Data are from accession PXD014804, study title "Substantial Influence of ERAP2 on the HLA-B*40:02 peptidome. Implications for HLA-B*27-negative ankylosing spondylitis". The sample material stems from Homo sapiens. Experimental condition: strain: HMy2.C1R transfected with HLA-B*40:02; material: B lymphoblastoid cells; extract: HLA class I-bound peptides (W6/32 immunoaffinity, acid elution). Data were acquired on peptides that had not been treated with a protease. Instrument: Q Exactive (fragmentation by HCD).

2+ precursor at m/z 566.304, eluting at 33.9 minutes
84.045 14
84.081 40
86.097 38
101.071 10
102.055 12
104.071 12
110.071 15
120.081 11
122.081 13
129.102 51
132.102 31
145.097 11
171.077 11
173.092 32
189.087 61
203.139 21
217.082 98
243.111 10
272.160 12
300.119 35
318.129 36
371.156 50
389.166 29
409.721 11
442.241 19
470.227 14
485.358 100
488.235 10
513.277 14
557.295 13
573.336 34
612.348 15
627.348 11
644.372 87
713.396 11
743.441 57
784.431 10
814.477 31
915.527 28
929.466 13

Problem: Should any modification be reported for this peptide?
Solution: None to report.

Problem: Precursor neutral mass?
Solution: Neutral mass = 2 × (m/z − 1.00728) = 1130.593 Da.

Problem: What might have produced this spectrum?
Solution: SETAVAKNQAL
Conf.: very high
Other possibilities: none in contention

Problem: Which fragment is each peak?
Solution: 84.045: imm. E-H2O, 84.081: imm. K-NH3, 86.097: imm. L/I, 101.071: imm. Q, 102.055: imm. E, 132.102: y1, 145.097: int. TA-CO, 173.092: int. TA, 189.087: a2, 203.139: y2, 217.082: b2, 243.111: int. NQ, 272.160: int. TAV, 300.119: b3-H2O, 318.129: b3, 371.156: b4-H2O, 389.166: b4, 442.241: int. AKNQ, 470.227: b5-H2O, 488.235: b5, 557.295: prec-H2O 2+, 573.336: y5, 627.348: y6-NH3, 644.372: y6, 743.441: y7, 814.477: y8, 915.527: y9, 929.466: b9

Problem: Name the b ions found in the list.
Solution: b2, b3, b4, b5 and b9.